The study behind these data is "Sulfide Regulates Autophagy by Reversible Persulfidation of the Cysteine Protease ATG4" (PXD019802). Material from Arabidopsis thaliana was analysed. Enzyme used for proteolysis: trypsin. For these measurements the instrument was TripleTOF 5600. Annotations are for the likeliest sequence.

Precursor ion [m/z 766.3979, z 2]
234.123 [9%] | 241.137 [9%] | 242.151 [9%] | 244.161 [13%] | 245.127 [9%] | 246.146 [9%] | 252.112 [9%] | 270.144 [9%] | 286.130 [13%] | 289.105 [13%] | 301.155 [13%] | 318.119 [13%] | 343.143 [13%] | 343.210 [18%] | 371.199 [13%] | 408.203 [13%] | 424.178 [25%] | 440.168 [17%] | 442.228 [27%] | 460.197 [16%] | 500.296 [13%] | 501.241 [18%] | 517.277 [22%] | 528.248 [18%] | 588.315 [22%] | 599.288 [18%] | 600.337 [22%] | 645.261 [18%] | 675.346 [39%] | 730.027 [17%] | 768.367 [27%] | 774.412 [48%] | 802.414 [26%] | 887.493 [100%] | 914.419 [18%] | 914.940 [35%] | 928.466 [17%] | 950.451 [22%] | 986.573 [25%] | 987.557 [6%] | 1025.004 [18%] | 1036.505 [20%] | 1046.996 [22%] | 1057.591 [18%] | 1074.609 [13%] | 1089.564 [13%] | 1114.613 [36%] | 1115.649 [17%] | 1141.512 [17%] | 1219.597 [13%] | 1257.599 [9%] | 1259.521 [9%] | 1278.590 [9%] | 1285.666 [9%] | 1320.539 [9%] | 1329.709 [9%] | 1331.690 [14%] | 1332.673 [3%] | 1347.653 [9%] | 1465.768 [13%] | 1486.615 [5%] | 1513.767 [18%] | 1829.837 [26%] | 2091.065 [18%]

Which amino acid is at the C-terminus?
Arginine (R).

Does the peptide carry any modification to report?
Yes. On the peptide: carbamidomethylation on C4.

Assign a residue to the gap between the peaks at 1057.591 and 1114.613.
Measured gap 57.022 versus residue mass 57.021: a match to glycine (G).

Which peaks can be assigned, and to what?
588.315 (y5+), 675.346 (y6+), 774.412 (y7+), 887.493 (y8+), 986.573 (y9+), 1057.591 (y10+), 1114.613 (y11+), 1331.690 (y13+)

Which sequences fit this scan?
1. SLGC(+57.02)GAVLVSGNELR (confidence 0.99)

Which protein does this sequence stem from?
Diaminopimelate decarboxylase 1, chloroplastic (LYSA1, Q949X7), residues 138 to 152; it is shared, with other genes numbering 4.